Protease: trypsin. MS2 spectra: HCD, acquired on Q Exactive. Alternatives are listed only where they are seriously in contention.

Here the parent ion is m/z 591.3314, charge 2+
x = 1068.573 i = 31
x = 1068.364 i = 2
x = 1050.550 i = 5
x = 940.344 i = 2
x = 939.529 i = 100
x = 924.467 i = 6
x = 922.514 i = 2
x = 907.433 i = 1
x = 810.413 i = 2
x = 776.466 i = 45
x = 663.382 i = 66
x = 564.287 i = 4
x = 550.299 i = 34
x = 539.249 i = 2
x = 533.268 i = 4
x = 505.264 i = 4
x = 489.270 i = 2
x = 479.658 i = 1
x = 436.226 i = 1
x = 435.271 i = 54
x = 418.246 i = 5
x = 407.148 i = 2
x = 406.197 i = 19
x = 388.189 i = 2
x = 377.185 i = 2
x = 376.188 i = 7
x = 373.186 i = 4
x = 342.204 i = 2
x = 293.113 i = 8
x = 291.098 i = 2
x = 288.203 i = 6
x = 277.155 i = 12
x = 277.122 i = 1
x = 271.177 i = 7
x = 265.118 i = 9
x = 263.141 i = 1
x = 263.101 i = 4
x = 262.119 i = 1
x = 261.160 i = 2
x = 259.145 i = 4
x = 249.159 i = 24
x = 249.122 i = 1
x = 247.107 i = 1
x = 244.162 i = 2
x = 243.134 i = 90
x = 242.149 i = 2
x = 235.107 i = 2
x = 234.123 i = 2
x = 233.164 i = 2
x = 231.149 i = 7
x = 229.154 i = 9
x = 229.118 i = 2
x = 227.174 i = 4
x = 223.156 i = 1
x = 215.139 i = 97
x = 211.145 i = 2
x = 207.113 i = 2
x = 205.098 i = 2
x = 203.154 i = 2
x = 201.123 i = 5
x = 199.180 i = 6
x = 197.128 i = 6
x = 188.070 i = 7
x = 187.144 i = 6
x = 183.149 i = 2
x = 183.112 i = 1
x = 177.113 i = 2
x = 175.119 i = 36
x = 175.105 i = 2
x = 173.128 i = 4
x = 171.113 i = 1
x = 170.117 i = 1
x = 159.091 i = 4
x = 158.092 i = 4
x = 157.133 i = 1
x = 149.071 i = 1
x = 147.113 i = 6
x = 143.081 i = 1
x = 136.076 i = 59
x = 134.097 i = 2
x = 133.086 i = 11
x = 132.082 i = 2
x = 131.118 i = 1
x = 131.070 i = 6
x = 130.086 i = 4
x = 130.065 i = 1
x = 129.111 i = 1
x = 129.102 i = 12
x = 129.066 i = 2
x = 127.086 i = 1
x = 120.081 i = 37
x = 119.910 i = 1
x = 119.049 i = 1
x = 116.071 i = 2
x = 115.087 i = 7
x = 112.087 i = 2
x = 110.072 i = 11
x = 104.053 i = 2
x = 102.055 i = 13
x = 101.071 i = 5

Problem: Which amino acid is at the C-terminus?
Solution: Arginine, R.

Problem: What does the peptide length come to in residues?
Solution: Length: 9 residues.

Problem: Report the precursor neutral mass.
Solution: It is 1180.648 Da, since (m/z − 1.00728) × 2 gives that value.

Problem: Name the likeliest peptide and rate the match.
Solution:
1. IEYLLDFLR (prob. 99%)

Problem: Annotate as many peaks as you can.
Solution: y7 939.53 | a2 215.14 | b2 243.13 | y5 663.38 | Y immonium 136.08 | y3 435.27 | y6 776.47 | F immonium 120.08 | y1 175.12 | y4 550.30 | y8 1068.57 | internal-YL-CO 249.16 | b3 406.20 | E immonium 102.06 | internal-YL 277.16 | internal-EY-CO 265.12 | internal-EY 293.11 | internal-LDF 376.19 | y2-NH3 271.18 | y2 288.20 | internal-LL-CO 199.18 | internal-LD-CO 201.12 | y3-NH3 418.25 | y1-NH3 158.09 | internal-YLLD 505.26 | y4-NH3 533.27 | internal-DF 263.10 | internal-LL 227.17 | internal-DF-CO 235.11 | b3-H2O 388.19 | internal-LLD 342.20 | internal-FL 261.16 | internal-LLDF 489.27 | internal-FL-CO 233.16 | internal-LD 229.12 | R-NH3 immonium 112.09

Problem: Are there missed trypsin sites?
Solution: Missed sites: 0.

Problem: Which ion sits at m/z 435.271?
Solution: m/z 435.271 is labelled y3, which refers to the last 3 residues (FLR), charge 1+.

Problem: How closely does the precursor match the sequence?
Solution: Error -0.8 ppm vs. calculated m/z 591.3319.